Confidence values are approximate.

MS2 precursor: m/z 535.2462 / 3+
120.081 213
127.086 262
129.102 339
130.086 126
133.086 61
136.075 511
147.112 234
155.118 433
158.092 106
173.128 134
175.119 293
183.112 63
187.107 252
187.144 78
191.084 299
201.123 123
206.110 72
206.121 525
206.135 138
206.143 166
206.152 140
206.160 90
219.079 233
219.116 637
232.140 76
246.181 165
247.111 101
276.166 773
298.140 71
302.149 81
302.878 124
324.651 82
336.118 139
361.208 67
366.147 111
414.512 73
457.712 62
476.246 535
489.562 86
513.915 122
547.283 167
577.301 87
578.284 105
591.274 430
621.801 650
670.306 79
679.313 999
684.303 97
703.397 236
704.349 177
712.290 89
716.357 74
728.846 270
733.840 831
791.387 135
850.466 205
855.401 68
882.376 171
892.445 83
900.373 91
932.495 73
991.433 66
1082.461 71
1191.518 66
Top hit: unassigned
Measured neutral mass: 1602.717 Da

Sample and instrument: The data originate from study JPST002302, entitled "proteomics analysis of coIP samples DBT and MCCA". The specimen is from Mus musculus. Experimental condition: genotype: wild type; treatment: IgG control pull-down. Digestion enzyme: trypsin. Spectra were acquired by HCD fragmentation; the instrument was Q Exactive.